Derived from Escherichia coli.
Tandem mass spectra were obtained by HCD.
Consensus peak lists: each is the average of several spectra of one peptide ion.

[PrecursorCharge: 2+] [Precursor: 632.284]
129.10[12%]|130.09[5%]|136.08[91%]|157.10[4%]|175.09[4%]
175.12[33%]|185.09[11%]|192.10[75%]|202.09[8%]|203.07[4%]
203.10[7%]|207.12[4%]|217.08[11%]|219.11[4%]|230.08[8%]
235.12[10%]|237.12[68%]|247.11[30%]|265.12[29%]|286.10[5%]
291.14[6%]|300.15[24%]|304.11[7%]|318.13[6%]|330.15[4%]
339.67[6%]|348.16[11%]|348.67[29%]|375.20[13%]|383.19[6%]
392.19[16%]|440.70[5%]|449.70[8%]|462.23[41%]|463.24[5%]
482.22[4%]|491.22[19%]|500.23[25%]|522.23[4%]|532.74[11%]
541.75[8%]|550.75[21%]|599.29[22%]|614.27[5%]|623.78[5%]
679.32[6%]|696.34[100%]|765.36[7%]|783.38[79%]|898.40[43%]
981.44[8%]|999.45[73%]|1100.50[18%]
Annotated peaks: y1 175.12, y3 375.20, y4 462.23, y5 599.29, y5²⁺ 300.15, y6 696.34, y6²⁺ 348.67, y7 783.38, y7²⁺ 392.19, y8 898.40, y8²⁺ 449.70, y9 999.45, y9²⁺ 500.23, y10 1100.50, y10²⁺ 550.75, b2 265.12, y5-H2O²⁺ 291.14, y6-NH3 679.32, y6-H2O²⁺ 339.67, y7-H2O 765.36, y7-H2O²⁺ 383.19, y8-H2O²⁺ 440.70, y9-H2O 981.44, y9-H2O²⁺ 491.22, y10-H2O²⁺ 541.75, b2-H2O 247.11, b3-H2O 348.16, a2 237.12, parent-NH3²⁺ 623.78, internal SP-CO 157.10, internal SP 185.09, internal DS 203.07, internal TT 203.10, internal PH-CO 207.12, internal TD 217.08, internal PH 235.12, internal TDS-H2O 286.10, internal TDS 304.11, internal TTD 318.13, internal PHSAE 522.23, imm(Y) 136.08, y4 iso1 463.24
Candidates: {"YTTDSPHSAER": 0.99}
Modifications: none | Chemical formula: C52H78N16O21 | Monoisotopic mass: 1262.5527 Da | Explained intensity: 87% | Backbone bonds with an ion: 9 of 10 | Order not shown by the fragments: A9-E10